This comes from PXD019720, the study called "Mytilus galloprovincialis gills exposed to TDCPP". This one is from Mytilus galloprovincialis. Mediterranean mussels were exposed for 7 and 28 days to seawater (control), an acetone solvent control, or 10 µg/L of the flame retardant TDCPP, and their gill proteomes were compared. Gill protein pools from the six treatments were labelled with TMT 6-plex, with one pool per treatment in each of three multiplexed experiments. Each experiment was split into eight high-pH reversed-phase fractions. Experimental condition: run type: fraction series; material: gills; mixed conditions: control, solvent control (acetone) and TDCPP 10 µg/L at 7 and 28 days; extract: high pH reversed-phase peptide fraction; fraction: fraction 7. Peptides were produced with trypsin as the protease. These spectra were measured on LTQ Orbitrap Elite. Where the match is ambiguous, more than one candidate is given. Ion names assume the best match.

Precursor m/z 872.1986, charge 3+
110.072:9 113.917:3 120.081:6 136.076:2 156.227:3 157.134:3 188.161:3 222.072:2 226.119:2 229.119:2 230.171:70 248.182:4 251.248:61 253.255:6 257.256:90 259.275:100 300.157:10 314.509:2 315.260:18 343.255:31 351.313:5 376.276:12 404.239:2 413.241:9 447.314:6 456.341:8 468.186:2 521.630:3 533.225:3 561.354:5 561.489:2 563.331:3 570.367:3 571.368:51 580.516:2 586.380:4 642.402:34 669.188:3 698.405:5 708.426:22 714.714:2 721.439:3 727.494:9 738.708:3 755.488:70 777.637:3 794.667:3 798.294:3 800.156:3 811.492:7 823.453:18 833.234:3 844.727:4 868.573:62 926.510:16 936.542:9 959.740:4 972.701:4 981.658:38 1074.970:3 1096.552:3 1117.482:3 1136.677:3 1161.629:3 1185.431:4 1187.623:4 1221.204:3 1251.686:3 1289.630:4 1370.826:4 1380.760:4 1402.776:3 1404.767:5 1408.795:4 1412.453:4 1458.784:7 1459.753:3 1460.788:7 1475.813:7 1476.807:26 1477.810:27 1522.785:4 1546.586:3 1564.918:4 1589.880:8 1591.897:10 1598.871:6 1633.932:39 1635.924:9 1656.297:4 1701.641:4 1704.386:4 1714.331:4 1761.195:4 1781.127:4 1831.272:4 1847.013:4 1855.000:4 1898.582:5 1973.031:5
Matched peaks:
- y1 +K[+229.1629], 376.28
- y2 +A, 447.31
- y3 +N, 561.35
- y4 +F, 708.43
- y5 +D, 823.45
- y6 +I, 936.54
- y10, 1633.93
- y16++, 1136.68
- b1 +[+229.1629]-L, 343.26
- b2 +I, 456.34
- b3 +D, 571.37
- b4 +A, 642.40
- b5 +L, 755.49
- b6 +L, 868.57
- b7 +L, 981.66
- a1, 315.26
- a5, 727.49
- internal-IDA, 300.16
- internal-IDAL, 413.24
- internal-DK[+229.1629]I, 586.38
- internal-PQDK[+229.1629], 698.41
- internal-PQDK[+229.1629]I, 811.49
- internal-PQDK[+229.1629]ID, 926.51
- imm(F), 120.08
- cleaved tag, 230.17
Peptide candidates:
#1 [+229.1629]-LIDALLLPQDK[+229.1629]IDFNAK[+229.1629], probability 99%
Modifications: a TMT 6/10/11-plex tag on the N-terminus, a TMT 6/10/11-plex tag on K11 and a TMT 6/10/11-plex tag on K17 | Formula: C113[13C]12H207N24[15N]3O32 | Monoisotopic mass: 2613.5714 Da | Precursor mass error: +1.0 ppm | Bonds covered: 13 of 16 | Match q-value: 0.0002 | Species: Mytilus galloprovincialis